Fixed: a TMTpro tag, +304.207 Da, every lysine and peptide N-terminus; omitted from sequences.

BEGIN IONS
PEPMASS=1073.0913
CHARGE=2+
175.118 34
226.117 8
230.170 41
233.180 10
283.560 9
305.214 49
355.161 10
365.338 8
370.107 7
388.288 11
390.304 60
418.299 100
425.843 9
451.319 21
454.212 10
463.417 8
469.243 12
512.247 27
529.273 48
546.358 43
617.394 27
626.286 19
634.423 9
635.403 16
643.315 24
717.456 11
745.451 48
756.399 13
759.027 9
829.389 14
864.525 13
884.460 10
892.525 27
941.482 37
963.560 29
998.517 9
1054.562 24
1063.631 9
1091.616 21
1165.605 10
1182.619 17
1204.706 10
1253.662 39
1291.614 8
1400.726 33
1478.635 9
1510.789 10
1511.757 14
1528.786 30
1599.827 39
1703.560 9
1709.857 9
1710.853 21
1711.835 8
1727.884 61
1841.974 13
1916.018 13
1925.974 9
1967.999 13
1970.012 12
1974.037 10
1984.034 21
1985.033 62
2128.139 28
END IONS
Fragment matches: 175.118 [y1], 226.117 [int(PQ)], 305.214 [whole tag], 355.161 [int(PQE)], 390.304 [a1], 418.299 [b1], 512.247 [y4-NH3], 529.273 [y4], 546.358 [b2], 617.394 [b3], 626.286 [y5-NH3], 643.315 [y5], 717.456 [a4], 745.451 [b4], 756.399 [y6], 864.525 [a5], 884.460 [y7], 892.525 [b5], 941.482 [y8], 963.560 [b6], 1054.562 [y9], 1091.616 [b7], 1165.605 [y10-NH3], 1182.619 [y10], 1204.706 [b8], 1253.662 [y11], 1400.726 [y12], 1510.789 [y13-H2O], 1511.757 [y13-NH3], 1528.786 [y13], 1599.827 [y14], 1709.857 [y15-H2O], 1710.853 [y15-NH3], 1727.884 [y15]
Match: IQAQFAQLGQLNPQER
Confidence: 99%
Molecular formula: C88[13C]7H154N26[15N]2O28 | Monoisotopic mass: 2144.1663 Da | Order not fixed by the main ion series: P13-E15

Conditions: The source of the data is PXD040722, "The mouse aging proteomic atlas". Organism: Mus musculus. Sample conditions: strain: C57BL/6J; genotype: wild type; mixed in run: ages 6, 15, 24 and 30 months. Digested with trypsin. Which instrument? Orbitrap Fusion Lumos.